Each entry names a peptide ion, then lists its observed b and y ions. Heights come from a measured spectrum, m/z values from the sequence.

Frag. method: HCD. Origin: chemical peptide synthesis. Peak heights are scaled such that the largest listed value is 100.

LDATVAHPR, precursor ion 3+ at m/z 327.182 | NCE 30
<peaks>
480.268,"100" <y4>;
272.172,"50" <y2>;
579.336,"48" <y5>;
175.119,"35" <y1>;
409.231,"32" <y3>;
680.384,"28" <y6>;
240.638,"14" <y4^2>;
205.119,"10" <y3^2>;
290.172,"9" <y5^2>;
340.696,"9" <y6^2>;
229.118,"7" <b2>;
376.214,"2" <y7^2>
</peaks>

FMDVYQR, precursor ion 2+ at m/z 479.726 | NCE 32
<peaks>
680.336,"100" <y5>;
565.309,"29" <y4>;
811.377,"29" <y6>;
466.241,"19" <y3>;
175.119,"11" <y1>;
394.143,"9" <b3>;
279.116,"6" <b2>;
303.178,"3" <y2>
</peaks>

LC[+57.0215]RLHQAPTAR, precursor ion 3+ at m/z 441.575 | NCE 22
<peaks>
404.716,"100" <b6^2>;
440.235,"99" <b7^2>;
444.257,"72" <y4>;
340.687,"39" <b5^2>;
515.294,"32" <y5>;
222.632,"27" <y4^2>;
680.366,"18" <b5>;
390.709,"17" <y7^2>;
605.317,"16" <y10^2>;
643.352,"12" <y6>;
322.180,"11" <y6^2>;
525.302,"8" <y9^2>;
175.119,"5" <y1>;
430.223,"4" <b3>;
258.150,"3" <y5^2>;
347.204,"3" <y3>;
879.462,"3" <b7>;
246.156,"2" <y2>;
274.122,"2" <b2>;
447.251,"2" <y8^2>;
543.307,"2" <b4>;
574.803,"2" <b10^2>;
539.285,"1" <b9^2>
</peaks>

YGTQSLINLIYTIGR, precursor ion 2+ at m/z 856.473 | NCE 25
<peaks>
949.547,"100" <y8>;
1062.631,"90" <y9>;
609.336,"73" <y5>;
1262.747,"47" <y11>;
722.420,"46" <y6>;
232.140,"37" <y2>;
446.272,"36" <y4>;
1175.715,"31" <y10>;
835.504,"24" <y7>;
650.314,"19" <b6>;
763.398,"18" <b7>;
450.198,"16" <b4>;
345.224,"14" <y3>;
990.525,"14" <b9>;
1103.609,"14" <b10>;
746.430,"10" <y13^2>;
537.230,"9" <b5>;
695.906,"9" <y12^2>;
322.140,"8" <b3>;
221.092,"6" <b2>;
877.441,"6" <b8>;
1266.673,"6" <b11>;
175.119,"4" <y1>;
1390.805,"4" <y12>;
774.941,"2" <y14^2>;
1367.721,"2" <b12>
</peaks>

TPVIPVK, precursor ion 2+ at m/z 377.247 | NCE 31
<peaks>
343.234,"100" <y3>;
326.723,"62" <y6^2>;
147.113,"42" <y1>;
456.318,"34" <y4>;
555.386,"20" <y5>;
298.176,"12" <b3>;
199.108,"10" <b2>;
652.439,"9" <y6>;
246.181,"7" <y2>;
411.260,"6" <b4>;
508.313,"1" <b5>
</peaks>

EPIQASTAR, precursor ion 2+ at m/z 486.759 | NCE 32
<peaks>
505.273,"100" <y5>;
633.331,"72" <y6>;
434.236,"56" <y4>;
746.416,"36" <y7>;
175.119,"20" <y1>;
347.204,"12" <y3>;
422.238,"11" <y8^2>;
246.156,"8" <y2>;
227.103,"6" <b2>;
373.711,"6" <y7^2>;
317.169,"5" <y6^2>;
727.362,"2" <b7>;
843.468,"1" <y8>
</peaks>

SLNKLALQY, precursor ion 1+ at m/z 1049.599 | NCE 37
<peaks>
556.345,"100" <b5>;
201.123,"77" <b2>;
627.382,"47" <b6>;
315.166,"39" <b3>;
443.261,"29" <b4>;
740.466,"8" <b7>;
310.140,"6" <y2>;
182.081,"3" <y1>
</peaks>

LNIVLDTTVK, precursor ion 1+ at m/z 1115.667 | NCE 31
<peaks>
341.218,"100" <b3>;
228.134,"74" <b2>;
440.287,"59" <b4>;
448.277,"58" <y4>;
676.388,"49" <y6>;
563.304,"33" <y5>;
668.398,"16" <b6>;
775.456,"13" <y7>;
347.229,"12" <y3>;
553.371,"11" <b5>;
888.540,"11" <y8>
</peaks>

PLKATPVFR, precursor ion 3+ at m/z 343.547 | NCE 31
<peaks>
322.187,"100" <y2>;
518.309,"87" <y4>;
421.256,"83" <y3>;
175.119,"71" <y1>;
259.658,"49" <y4^2>;
690.393,"18" <y6>;
211.144,"16" <b2>;
339.239,"16" <b3>;
410.276,"9" <b4>;
619.356,"7" <y5>;
511.324,"6" <b5>;
409.748,"5" <y7^2>;
304.692,"4" <b6^2>;
818.488,"2" <y7>
</peaks>